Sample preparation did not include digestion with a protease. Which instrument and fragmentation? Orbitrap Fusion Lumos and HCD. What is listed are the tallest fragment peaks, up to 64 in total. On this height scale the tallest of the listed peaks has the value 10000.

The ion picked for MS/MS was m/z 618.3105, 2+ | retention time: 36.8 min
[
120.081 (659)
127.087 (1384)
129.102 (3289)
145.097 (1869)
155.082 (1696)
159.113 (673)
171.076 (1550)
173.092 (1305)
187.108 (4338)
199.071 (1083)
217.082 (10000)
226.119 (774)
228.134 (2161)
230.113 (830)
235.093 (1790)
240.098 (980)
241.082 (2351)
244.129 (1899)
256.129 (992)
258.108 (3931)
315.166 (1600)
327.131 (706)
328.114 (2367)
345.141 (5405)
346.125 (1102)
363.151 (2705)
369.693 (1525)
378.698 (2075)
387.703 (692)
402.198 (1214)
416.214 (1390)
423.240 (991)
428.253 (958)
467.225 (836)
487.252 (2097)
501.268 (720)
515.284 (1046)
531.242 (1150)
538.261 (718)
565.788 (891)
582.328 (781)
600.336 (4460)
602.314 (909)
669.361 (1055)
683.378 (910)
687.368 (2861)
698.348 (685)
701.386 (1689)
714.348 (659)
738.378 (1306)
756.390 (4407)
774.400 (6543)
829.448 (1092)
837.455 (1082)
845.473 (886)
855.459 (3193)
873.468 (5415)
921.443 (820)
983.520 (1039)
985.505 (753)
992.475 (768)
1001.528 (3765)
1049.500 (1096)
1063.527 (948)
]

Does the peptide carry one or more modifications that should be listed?
None to report.

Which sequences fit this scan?
TAKDALSSVQES
Confidence: 99%
Other candidates: none

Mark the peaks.
145.097 a2
155.082 b2-H2O
159.113 int(SV-CO)
173.092 b2
187.108 int(SV)
217.082 y2-H2O
228.134 int(VQ)
230.113 int(QE-CO)
235.093 y2
240.098 int(QE-H2O)
244.129 int(KD)
258.108 int(QE)
315.166 int(AKD)
345.141 y3-H2O
346.125 y3-NH3
363.151 y3
378.698 b8-H2O^2
387.703 b8^2
402.198 int(SSVQ)
416.214 b4
428.253 int(KDAL)
487.252 b5
501.268 b10^2
531.242 y5-H2O
565.788 b11^2
582.328 b6-H2O
600.336 b6
669.361 b7-H2O
687.368 b7
756.390 b8-H2O
774.400 b8
845.473 a9
855.459 b9-H2O
873.468 b9
983.520 b10-H2O
1001.528 b10
1063.527 y10

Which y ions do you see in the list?
y2, y3 and y10.

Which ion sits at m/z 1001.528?
The signal at m/z 1001.528 is annotated b10: the first 10 residues (TAKDALSSVQ), charge 1+.

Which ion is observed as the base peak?
m/z 217.082 corresponds to y2-H2O, i.e. the last 2 residues (ES), charge 1+ after loss of water.

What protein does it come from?
Apolipoprotein C-III (APOC3, P02656), residues 42 to 53.